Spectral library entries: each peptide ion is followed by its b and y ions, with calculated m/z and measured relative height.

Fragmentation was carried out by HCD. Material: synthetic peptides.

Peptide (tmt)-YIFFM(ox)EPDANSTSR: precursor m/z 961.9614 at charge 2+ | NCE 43
175.1190 21 y1
262.1510 10 y2
363.1987 7 y3
393.2336 100 b1
450.2307 6 y4
506.3176 48 b2
564.2736 4 y5
635.3107 59 y6
653.3860 30 b3
750.3376 2 y7
800.4544 14 b4
847.3904 20 y8
976.4330 2 y9

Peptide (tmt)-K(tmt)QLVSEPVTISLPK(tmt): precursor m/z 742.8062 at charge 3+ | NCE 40
237.1679 4 y2^2+
294.2177 2 b1^2+
358.2470 14 b2^2+
376.2757 16 y1
414.7890 27 b3^2+
464.3232 24 b4^2+
473.3285 100 y2
507.8392 23 b5^2+
572.3605 41 b6^2+
586.4125 9 y3
587.4281 8 b1
620.8869 31 b7^2+
670.4211 14 b8^2+
673.4446 21 y4
715.4867 7 b2
720.9449 6 b9^2+
786.5287 7 y5
828.5707 9 b3
887.5764 8 y6
927.6392 9 b4
986.6448 3 y7
1014.6712 6 b5
1083.6975 3 y8
1143.7137 11 b6
1339.8350 1 b8

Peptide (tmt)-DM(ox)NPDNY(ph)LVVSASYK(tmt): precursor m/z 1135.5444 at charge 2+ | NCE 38
345.1971 86 b1
376.2757 100 y1
492.2325 19 b2
539.3391 47 y2
606.2755 33 b3
626.3711 58 y3
697.4082 36 y4
703.3282 5 b4
784.4402 92 y5
818.3552 13 b5
883.5087 64 y6
932.3981 9 b6
982.5771 24 y7
1288.5118 6 b8
1452.7338 8 y10
1664.8135 10 y12

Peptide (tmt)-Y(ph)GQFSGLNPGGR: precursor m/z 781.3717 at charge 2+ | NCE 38
175.1190 31 y1
232.1404 8 y2
289.1619 6 y3
386.2146 100 y4
473.1999 29 b1
500.2576 21 y5
530.2213 11 b2
613.3416 6 y6
658.2799 28 b3
670.3631 17 y7
757.3951 19 y8
805.3483 14 b4
892.3804 6 b5
904.4636 15 y9
949.4018 16 b6
1032.5221 5 y10
1062.4858 13 b7
1089.5436 19 y11
1176.5288 35 b8
1330.6030 1 b10
1387.6245 8 b11